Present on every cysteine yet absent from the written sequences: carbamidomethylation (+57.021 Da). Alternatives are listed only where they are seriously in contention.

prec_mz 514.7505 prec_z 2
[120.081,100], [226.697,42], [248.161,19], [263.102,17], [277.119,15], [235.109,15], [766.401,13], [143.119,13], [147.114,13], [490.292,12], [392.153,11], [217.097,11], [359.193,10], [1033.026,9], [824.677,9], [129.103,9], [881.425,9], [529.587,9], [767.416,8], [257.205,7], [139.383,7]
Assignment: FDFEIETK
Confidence: 0.99
Modifications: none
Calculated mass: 1027.4862 Da
Intensity explained: 65%
Protein: FACT complex subunit SSRP1 (SSRP1, Q08945)
Residues: 389-396
Organism: Homo sapiens
Precursor neutral mass: 1027.486 Da
Termini: one end was not made by the enzyme
Stretches of unproven order: F3-E4, I5-E6
Annotation:
[120.081,100] [immonium F], [226.697,42] [n/a], [248.161,19] [y2], [263.102,17] [b2], [277.119,15] [int FE], [235.109,15] [a2], [766.401,13] [y6], [143.119,13] [n/a], [147.114,13] [y1], [490.292,12] [y4], [392.153,11] [n/a], [217.097,11] [n/a], [359.193,10] [y3-18], [1033.026,9] [n/a], [824.677,9] [n/a], [129.103,9] [y1-18], [881.425,9] [y7], [529.587,9] [n/a], [767.416,8] [n/a], [257.205,7] [n/a], [139.383,7] [n/a]

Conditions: This one is from Homo sapiens. Sample conditions: strain: HEK293T; material: nuclear extract; extract: pull-down with biotinylated G4-containing core promoter DNA; treatment: TMPyP4; dose: 20 µM. The proteins had been digested by trypsin. These are HCD spectra acquired on Orbitrap Exploris 480.